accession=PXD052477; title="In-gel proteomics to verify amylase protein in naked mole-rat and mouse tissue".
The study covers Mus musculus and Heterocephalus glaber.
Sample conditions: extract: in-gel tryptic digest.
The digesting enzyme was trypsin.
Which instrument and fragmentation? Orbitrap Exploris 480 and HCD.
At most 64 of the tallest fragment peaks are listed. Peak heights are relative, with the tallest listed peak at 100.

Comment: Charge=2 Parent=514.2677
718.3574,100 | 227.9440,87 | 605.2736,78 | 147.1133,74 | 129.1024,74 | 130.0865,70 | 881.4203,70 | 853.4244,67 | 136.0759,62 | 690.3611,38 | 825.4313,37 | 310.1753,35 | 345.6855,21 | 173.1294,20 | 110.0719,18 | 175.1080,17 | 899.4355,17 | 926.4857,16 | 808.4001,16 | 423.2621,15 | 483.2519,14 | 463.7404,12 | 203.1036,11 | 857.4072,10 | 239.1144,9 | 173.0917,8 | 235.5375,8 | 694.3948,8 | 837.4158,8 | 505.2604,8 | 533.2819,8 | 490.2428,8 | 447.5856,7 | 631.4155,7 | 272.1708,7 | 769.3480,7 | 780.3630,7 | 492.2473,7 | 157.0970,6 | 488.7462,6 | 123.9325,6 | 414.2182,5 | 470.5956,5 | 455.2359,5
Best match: TTMRDLYK [99%]
Measured neutral mass: 1026.521 Da
Residues the ladder does not order: none
Peak annotations: y1 147.1133, y2 310.1753, y3 423.2621, y5 694.3948, y6 825.4313, y7 926.4857, y7^2 463.7404, b2 203.1036, b4 490.2428, b5 605.2736, b6 718.3574, b7 881.4203, y1-18 129.1024, y1-17 130.0865, y6-17 808.4001, a2 175.1080, a6 690.3611, a7 853.4244, precursor-18^2 505.2604, imm. Y 136.0759